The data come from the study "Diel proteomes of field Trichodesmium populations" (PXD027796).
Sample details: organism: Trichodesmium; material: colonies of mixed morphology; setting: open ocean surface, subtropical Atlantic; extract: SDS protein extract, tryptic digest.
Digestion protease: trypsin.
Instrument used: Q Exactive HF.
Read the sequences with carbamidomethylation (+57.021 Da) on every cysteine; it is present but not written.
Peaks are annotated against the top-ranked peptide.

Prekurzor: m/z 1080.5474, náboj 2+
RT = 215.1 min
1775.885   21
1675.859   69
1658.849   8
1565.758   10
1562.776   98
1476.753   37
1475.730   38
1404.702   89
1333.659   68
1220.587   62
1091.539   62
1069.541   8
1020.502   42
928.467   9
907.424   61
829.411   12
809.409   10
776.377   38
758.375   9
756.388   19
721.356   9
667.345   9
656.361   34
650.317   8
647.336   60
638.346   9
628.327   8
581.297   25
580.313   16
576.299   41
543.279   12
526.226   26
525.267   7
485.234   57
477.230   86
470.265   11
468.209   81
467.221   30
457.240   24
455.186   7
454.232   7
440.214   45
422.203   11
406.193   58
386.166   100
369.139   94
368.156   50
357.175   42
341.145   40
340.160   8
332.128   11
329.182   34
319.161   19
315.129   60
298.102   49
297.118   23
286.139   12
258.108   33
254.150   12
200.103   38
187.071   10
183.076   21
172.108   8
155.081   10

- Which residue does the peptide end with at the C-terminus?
  Lysine, K.

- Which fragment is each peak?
  319.161 = y3 +GDK; 406.193 = y4 +S; 477.230 = y5 +A; 576.299 = y6 +V; 647.336 = y7 +A; 776.377 = y8 +E; 907.424 = y9 +M; 1020.502 = y10 +I; 1091.539 = y11 +A; 1220.587 = y12 +E; 1333.659 = y13 +L; 1404.702 = y14 +A; 1475.730 = y15 +A; 1562.776 = y16 +S; 1675.859 = y17 +L; 200.103 = b2 +QA; 315.129 = b3 +D; 386.166 = b4 +A; 485.234 = b5 +V; 756.388 = b8 +LSA; 183.076 = b2-NH3; 297.118 = b3-H2O; 298.102 = b3-NH3; 368.156 = b4-H2O; 369.139 = b4-NH3; 467.221 = b5-H2O; 468.209 = b5-NH3; 580.313 = b6-H2O; 581.297 = b6-NH3; 809.409 = b9-H2O; 172.108 = a2; 457.240 = a5; 187.071 = internal AD; 258.108 = internal ADA; 286.139 = internal DAV; 329.182 = internal AVAS; 332.128 = internal MEA; 357.175 = internal ADAV

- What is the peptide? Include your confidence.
  QADAVLSAALEAIMEAVASGDK, firm

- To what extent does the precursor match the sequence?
  Compared with the calculated m/z (1080.5463), the error amounts to +1.0 ppm.

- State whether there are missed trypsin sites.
  No.

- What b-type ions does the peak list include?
  b2, b3, b4, b5 and b8.